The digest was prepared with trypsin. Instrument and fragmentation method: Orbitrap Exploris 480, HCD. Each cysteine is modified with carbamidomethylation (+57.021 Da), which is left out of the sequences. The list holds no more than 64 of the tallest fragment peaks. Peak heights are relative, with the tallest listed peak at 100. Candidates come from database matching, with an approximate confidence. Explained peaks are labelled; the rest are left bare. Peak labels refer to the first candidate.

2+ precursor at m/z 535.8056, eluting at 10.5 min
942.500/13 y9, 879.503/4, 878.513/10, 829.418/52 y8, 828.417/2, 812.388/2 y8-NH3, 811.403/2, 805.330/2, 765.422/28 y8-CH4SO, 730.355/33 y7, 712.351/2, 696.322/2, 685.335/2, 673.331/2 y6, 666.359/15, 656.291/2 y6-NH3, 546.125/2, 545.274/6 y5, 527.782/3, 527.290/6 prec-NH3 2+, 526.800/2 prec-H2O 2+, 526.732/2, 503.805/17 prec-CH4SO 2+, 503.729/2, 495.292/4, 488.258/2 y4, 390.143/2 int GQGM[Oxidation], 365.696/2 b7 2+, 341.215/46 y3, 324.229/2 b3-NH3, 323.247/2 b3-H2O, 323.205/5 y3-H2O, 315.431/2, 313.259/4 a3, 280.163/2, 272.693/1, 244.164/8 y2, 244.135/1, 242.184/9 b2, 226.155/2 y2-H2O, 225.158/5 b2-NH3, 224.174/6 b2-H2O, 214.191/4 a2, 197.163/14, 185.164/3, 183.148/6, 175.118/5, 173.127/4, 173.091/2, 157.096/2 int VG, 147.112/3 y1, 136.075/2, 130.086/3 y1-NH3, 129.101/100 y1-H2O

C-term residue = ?
K, lysine.

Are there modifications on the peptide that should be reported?
Yes, specifically oxidation on M7.

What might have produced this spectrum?
KIVGQGM[Oxidation]PPK [99%]

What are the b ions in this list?
b2 and b7.

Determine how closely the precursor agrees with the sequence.
+1.2 ppm, based on a calculated m/z of 535.8050.